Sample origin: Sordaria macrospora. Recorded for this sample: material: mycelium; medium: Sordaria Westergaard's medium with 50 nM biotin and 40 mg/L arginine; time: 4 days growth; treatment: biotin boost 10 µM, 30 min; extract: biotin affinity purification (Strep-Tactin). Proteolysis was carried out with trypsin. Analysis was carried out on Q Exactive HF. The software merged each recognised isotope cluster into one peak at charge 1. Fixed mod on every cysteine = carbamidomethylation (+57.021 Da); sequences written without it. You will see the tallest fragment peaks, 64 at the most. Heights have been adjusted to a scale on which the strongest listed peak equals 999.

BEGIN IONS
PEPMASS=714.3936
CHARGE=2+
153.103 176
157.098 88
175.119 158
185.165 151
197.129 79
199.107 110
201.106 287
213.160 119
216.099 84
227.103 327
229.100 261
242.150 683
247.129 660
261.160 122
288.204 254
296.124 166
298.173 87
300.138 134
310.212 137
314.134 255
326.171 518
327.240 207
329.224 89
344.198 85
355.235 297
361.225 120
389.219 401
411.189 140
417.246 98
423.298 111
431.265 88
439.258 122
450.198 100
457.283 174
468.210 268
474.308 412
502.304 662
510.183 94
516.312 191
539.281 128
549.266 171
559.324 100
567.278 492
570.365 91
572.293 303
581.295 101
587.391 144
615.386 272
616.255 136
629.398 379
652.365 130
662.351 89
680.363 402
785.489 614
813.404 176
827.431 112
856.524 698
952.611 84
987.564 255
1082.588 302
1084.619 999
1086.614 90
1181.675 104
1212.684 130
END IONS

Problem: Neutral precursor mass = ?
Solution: Result 1426.773 Da; calc: (m/z − 1.00728) × 2.

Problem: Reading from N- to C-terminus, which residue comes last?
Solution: Aspartate [D].

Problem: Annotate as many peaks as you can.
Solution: [(242.150, "b3"), (247.129, "y2"), (296.124, "int. SPE-H2O"), (314.134, "int. SPE"), (326.171, "int. PEV"), (327.240, "a4"), (355.235, "b4"), (411.189, "int. PSPE"), (431.265, "int. GLIF"), (439.258, "int. PEVI"), (474.308, "a5"), (502.304, "b5"), (572.293, "y5"), (587.391, "a6"), (615.386, "b6"), (813.404, "y8"), (1082.588, "b11")]

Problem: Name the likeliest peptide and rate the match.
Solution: AGLIFIGPSPEVID (high, 99%)

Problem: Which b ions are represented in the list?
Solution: b3, b4, b5, b6 and b11.

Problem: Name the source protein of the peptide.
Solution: Pyruvate carboxylase (SMACR_05967, A0A8S8ZUM7), residues 121 to 134.

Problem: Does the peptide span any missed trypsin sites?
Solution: Zero missed sites.